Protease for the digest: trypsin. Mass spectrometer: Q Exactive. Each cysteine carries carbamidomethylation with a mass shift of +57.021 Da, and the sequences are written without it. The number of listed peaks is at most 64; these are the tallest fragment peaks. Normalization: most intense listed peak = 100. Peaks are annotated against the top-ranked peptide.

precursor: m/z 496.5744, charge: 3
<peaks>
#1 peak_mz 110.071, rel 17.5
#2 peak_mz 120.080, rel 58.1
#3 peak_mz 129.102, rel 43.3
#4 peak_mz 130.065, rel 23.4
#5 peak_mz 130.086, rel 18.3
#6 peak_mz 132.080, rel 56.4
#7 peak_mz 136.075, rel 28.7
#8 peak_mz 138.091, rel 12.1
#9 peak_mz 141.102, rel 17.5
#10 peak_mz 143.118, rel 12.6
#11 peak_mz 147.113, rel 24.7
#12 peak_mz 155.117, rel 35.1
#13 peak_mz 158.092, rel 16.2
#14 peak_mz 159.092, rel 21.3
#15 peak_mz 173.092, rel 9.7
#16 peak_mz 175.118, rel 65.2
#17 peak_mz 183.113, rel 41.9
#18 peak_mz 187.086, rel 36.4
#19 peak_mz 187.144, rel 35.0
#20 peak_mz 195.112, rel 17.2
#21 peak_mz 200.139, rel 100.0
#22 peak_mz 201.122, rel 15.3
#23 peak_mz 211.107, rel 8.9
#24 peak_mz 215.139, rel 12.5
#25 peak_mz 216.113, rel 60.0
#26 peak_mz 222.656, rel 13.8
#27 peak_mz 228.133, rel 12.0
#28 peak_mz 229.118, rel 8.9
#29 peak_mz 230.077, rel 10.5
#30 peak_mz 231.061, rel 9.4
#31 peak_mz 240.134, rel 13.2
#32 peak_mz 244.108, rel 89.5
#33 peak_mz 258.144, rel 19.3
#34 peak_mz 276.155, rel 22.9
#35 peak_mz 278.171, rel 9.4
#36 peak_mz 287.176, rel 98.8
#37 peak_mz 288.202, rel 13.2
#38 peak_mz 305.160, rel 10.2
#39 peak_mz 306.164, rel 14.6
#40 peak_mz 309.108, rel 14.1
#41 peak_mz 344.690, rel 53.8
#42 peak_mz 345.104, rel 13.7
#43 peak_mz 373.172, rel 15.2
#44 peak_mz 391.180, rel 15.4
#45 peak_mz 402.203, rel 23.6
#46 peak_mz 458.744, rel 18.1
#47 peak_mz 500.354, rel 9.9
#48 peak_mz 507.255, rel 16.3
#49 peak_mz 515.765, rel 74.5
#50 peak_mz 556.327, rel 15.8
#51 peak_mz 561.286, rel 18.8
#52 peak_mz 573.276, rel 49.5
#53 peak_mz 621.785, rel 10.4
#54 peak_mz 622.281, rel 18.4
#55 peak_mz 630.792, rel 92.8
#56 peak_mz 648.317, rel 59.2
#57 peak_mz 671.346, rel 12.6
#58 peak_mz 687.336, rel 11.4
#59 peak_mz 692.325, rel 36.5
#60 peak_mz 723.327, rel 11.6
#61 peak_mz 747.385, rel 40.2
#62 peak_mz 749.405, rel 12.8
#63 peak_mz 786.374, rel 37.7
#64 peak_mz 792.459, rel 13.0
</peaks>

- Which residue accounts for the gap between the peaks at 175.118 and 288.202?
  The step is 113.084; leucine or isoleucine (L/I) has residue mass 113.084 and matches it.

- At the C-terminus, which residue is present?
  Arginine, i.e. R.

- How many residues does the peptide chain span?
  12 amino acid residues.

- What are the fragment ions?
  y1: 175.118
y2: 288.202
y3^2: 222.656
y4^2: 287.176
y5^2: 344.690
y6^2: 402.203
y7^2: 458.744
y8^2: 515.765
y9^2: 573.276
y10^2: 630.792
y11^2: 687.336
b2: 228.133
y1-17: 158.092
y4-18^2: 278.171
y5-17: 671.346
y6-17: 786.374
y8-17^2: 507.255
y10-18^2: 621.785
y10-17^2: 622.281
b2-17: 211.107
a2: 200.139
internal LD-28: 201.122
internal LD: 229.118
internal DN: 230.077
internal DD: 231.061
internal DDN: 345.104

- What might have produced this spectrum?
  NLDDNIDDERLR, high